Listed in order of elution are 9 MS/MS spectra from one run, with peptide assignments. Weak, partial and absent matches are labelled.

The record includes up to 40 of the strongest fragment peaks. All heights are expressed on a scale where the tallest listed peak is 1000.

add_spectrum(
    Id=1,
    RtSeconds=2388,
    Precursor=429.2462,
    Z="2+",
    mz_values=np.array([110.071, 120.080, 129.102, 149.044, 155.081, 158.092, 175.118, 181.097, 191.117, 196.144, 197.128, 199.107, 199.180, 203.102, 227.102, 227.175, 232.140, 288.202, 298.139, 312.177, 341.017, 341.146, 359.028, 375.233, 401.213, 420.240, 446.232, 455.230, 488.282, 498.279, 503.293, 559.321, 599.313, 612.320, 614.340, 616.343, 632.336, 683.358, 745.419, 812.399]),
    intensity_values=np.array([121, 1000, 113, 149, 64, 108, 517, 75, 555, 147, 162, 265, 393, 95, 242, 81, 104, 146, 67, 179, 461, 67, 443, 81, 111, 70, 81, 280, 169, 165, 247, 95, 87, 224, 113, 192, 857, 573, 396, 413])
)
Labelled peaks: 175.12 y1 +R | 288.20 y2 +I | 488.28 y4 +AE | 616.34 y5 +Q | 158.09 y1-NH3 | 599.31 y5-NH3 | 420.24 p-H2O²⁺
Possible peptides:
  QLQAEIR [90%]
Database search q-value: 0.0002 | Neutral mass: 856.478 Da
Apparently also in the isolation window: AFGTPEANSVHR/3 at m/z 429.21, with 312.18 y2 | 498.28 y4 | 612.32 y5 | 683.36 y6 | 812.40 y7

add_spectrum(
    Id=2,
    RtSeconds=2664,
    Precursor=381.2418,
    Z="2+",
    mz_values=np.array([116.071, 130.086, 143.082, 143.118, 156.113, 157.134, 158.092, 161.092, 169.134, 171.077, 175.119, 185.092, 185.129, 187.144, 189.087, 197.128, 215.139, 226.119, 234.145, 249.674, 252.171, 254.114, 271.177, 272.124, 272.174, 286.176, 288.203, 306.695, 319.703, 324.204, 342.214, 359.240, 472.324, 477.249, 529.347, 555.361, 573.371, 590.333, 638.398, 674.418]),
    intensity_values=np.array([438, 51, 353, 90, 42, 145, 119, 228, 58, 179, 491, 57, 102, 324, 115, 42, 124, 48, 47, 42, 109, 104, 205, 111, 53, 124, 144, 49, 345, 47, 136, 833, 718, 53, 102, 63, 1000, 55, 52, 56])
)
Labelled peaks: 234.15 y2 +SK | 215.14 b2 +LT | 130.09 y1-NH3 | 197.13 b2-H2O | 187.14 a2
Possible peptides:
  LTTVLSK [90%]
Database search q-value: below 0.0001 | Neutral mass: 760.469 Da
Apparently also in the isolation window: STTLALR/2 at m/z 381.23, with 175.12 y1 | 189.09 b2 | 288.20 y2 | 359.24 y3 | 472.32 y4 | 573.37 y5 | 674.42 y6

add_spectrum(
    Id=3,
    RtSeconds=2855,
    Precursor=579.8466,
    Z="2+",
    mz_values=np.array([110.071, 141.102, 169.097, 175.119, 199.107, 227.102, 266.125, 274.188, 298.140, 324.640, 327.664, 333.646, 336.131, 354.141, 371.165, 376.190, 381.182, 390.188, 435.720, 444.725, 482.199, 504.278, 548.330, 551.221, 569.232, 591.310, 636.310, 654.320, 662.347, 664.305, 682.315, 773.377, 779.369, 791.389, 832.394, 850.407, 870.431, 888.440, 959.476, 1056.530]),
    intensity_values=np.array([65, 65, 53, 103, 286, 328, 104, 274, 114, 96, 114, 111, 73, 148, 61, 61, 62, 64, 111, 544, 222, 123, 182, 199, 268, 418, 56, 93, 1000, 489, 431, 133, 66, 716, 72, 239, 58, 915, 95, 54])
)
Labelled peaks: -
Possible peptides: no peptide assigned
Neutral mass: 1157.679 Da
A peptide near this m/z would explain some peaks: SEHQSLPAPEASTEVR/3 at m/z 579.95, with 175.12 y1 | 274.19 y2 | 354.14 b3 | 482.20 b4 | 504.28 y4 | 569.23 b5 | 591.31 y5 | 662.35 y6 | 682.32 b6 | 779.37 b7 | 791.39 y7 | 850.41 b8 | 888.44 y8 | 959.48 y9 | 1056.53 y10

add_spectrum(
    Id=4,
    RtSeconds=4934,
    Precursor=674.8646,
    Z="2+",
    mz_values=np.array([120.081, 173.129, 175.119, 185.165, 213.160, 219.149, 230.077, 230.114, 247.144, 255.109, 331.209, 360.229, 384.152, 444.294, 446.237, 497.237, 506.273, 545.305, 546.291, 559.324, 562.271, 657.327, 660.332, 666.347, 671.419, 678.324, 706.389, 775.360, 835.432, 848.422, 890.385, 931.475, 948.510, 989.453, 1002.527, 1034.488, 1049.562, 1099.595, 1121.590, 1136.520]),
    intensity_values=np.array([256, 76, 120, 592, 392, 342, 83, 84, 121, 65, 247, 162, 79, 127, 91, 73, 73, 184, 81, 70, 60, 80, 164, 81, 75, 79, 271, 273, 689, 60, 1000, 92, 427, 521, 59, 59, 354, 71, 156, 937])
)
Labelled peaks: 175.12 y1 +R | 671.42 y6 | 1121.59 y10 | 1002.53 y9-H2O | 497.24 b5-H2O | 666.35 p-NH3²⁺
Possible peptides:
  QVTDAYLAQLAR [90%]
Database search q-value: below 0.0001 | Neutral mass: 1347.715 Da
Apparently also in the isolation window: LVFVDDDVDVGR/2 at m/z 674.84, with 213.16 b2 | 331.21 y3 | 360.23 b3 | 446.24 y4 | 545.31 y5 | 660.33 y6 | 775.36 y7 | 890.39 y8 | 989.45 y9 | 1136.52 y10

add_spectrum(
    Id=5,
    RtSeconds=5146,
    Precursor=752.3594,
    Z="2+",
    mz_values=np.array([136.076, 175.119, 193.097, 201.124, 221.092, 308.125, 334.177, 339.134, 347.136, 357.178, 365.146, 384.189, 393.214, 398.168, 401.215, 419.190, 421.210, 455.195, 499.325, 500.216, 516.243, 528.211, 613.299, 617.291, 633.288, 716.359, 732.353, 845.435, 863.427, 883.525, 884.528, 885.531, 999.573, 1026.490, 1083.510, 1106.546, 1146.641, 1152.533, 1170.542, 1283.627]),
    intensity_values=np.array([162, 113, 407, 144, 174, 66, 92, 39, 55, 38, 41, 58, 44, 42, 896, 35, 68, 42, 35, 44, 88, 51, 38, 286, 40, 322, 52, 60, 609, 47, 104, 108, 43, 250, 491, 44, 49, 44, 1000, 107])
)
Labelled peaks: 175.12 y1 +R | 401.22 y3 +PE | 516.24 y4 +D | 617.29 y5 +T | 716.36 y6 +V | 863.43 y7 +F | 1026.49 y8 +Y | 1083.51 y9 +G | 1170.54 y10 +S | 1283.63 y11 +I | 221.09 b2 +GY | 334.18 b3 +I | 421.21 b4 +S | 384.19 y3-NH3 | 1152.53 y10-H2O | 193.10 a2 | 393.21 a4 | 201.12 internal-IS | 308.13 internal-SGY | 455.20 internal-SGYF | 136.08 imm. Y
Possible peptides:
  GYISGYFVTDPER [90%]
Neutral mass: 1502.704 Da

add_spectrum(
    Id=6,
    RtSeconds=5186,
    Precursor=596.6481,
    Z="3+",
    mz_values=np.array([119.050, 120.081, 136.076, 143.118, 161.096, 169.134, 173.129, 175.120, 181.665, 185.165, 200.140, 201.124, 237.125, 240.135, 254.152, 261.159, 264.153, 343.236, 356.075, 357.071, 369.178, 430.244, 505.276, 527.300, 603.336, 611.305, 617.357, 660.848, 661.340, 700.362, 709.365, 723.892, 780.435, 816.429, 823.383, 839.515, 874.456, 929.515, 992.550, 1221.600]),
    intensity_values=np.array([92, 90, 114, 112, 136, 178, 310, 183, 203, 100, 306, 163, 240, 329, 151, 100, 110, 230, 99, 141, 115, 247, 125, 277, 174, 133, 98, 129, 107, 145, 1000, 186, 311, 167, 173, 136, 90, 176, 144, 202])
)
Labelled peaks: 823.38 y7 | 1221.60 y11 | 611.31 y11²⁺ | 660.85 y12²⁺ +V | 709.37 y13²⁺ +P | 201.12 b2 +VT | 700.36 y13-H2O²⁺ | 240.14 b3-H2O | 173.13 a2 | 254.15 internal-PVG | 369.18 internal-PVGD
Possible peptides:
  VTGIPVGDLITHEHGDK [90%]
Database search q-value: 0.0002 | Neutral mass: 1786.922 Da

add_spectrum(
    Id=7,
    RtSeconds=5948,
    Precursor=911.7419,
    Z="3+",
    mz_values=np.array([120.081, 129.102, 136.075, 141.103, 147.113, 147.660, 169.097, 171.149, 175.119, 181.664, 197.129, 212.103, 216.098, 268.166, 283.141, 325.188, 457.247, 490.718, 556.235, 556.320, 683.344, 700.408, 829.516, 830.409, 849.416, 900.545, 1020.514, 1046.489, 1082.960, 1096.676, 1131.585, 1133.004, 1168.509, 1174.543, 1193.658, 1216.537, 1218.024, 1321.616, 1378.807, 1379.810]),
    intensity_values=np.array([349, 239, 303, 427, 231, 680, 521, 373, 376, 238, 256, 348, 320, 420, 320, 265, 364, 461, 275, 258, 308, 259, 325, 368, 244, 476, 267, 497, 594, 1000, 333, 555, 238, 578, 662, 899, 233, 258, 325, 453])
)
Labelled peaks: 147.11 y1 +K | 683.34 y6 | 830.41 y7 +F | 1046.49 y9 +SE | 1174.54 y11 +GA | 1321.62 y12 +F | 1082.96 y20²⁺ | 1216.54 y23²⁺ +PAV | 129.10 y1-H2O | 216.10 internal-GAS | 268.17 internal-PAV | 325.19 internal-PAVG | 120.08 imm. F | 136.08 imm. Y
Possible peptides:
  LGMPAVGMTDHGNMFGASEFYNSATK [90%]
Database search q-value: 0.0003 | Neutral mass: 2732.204 Da

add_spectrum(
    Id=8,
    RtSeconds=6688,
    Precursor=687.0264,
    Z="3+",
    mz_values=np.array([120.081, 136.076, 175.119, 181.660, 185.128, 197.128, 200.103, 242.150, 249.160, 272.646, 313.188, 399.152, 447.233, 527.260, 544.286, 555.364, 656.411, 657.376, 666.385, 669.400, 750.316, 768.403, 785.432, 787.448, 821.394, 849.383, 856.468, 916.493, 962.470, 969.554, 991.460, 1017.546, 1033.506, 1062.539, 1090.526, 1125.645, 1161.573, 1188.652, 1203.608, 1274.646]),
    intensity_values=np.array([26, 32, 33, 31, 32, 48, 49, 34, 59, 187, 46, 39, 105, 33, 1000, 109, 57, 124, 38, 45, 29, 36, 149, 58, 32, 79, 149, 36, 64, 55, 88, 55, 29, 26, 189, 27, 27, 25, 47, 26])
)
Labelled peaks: 175.12 y1 +R | 447.23 y5 | 544.29 y6 +P | 272.65 y6²⁺ | 657.38 y7 +L | 785.43 y8 +Q | 856.47 y9 +A | 969.55 y10 +I | 1125.65 y12 +GV | 242.15 b3 +AGL | 991.46 b10 | 1090.53 b11 +V | 1203.61 b12 +I | 1274.65 b13 +A | 527.26 y6-NH3 | 768.40 y8-NH3 | 185.13 internal-IA | 200.10 internal-AQ | 313.19 internal-IAQ | 399.15 internal-PDGE | 120.08 imm. F
Possible peptides:
  AGLPDGEFFGVIAQLPGASGR [99%]
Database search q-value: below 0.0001 | Neutral mass: 2058.057 Da

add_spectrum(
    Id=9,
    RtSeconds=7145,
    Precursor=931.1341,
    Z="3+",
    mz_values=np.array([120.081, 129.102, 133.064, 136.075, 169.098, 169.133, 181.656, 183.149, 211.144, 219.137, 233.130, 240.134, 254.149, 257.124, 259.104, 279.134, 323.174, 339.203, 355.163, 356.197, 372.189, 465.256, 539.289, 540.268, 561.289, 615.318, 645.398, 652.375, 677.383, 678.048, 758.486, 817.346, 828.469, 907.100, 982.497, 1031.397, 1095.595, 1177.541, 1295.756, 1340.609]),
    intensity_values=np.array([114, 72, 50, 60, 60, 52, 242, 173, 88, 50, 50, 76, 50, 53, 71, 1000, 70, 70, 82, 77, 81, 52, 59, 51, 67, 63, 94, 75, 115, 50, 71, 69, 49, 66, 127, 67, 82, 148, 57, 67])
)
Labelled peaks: 561.29 y5 | 1177.54 y11 | 1340.61 y12 +Y | 339.20 b4 | 539.29 b6 +EA | 652.38 b7 +L | 982.50 b10 +SWG | 1095.60 b11 +L | 129.10 y1-H2O | 169.13 a2 | 240.13 internal-PAA | 355.16 internal-PAAD | 120.08 imm. F | 136.08 imm. Y
Possible peptides:
  VPAAEALSWGLVSAVYPAADFDAEVDK [90%]
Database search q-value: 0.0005 | Neutral mass: 2790.380 Da

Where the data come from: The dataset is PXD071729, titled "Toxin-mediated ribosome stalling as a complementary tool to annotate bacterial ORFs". Sample: Mycobacterium tuberculosis H37Rv. Peptides were generated by digestion with trypsin. Instrument for these spectra: Orbitrap Eclipse.